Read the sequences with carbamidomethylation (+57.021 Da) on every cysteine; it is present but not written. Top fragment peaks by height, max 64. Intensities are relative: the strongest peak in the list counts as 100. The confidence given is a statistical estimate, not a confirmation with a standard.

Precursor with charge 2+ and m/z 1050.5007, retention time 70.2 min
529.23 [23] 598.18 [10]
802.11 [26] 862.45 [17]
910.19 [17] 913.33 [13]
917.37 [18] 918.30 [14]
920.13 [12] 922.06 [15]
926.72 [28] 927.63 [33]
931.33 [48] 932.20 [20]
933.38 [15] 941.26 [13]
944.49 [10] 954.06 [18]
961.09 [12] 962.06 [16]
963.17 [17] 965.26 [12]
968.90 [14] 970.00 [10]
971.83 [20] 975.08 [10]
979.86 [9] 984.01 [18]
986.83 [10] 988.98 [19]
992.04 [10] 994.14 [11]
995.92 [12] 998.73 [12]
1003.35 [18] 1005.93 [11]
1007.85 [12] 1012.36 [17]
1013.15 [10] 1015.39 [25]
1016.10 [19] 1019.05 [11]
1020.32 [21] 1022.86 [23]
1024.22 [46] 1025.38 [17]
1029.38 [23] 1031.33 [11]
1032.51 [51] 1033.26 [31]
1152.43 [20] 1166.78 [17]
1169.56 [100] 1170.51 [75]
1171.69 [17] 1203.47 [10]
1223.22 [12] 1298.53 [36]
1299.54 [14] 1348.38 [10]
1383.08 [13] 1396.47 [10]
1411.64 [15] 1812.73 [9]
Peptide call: DAACAAELEPENQTALQIR (strong, 90%)
Monoisotopic mass: 2098.9953 Da; Matched intensity: 30%; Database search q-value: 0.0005; Precursor neutral mass: 2098.987 Da
Peak identities:
| m/z | ion |
|---|---|
| 529.23 | y4 |
| 1169.56 | y10 |
| 1298.53 | y11 |
| 1411.64 | y12 |
| 922.06 | y16++ |
| 802.11 | b8 |
| 931.33 | b9 |
| 1812.73 | b17 |
| 932.20 | b9 iso1 |
| 1170.51 | y10 iso1 |
| 1299.54 | y11 iso1 |

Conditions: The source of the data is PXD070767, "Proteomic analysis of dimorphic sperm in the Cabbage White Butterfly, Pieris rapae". Biological source: Pieris rapae rapae. The study characterizes the sperm proteome of the Cabbage White butterfly, comparing fertilizing eupyrene sperm with anucleate apyrene sperm. Sperm morphs were separated by panning from wild-caught adult males, pooled three males per biological replicate (six per morph), and analyzed label-free with technical replicates. Sample details: health: wild-caught adult male. Digestion enzyme: trypsin. MS2 spectra: CID, acquired on Orbitrap Fusion Lumos. Low-resolution MS/MS; allow 0.5 m/z on fragment masses.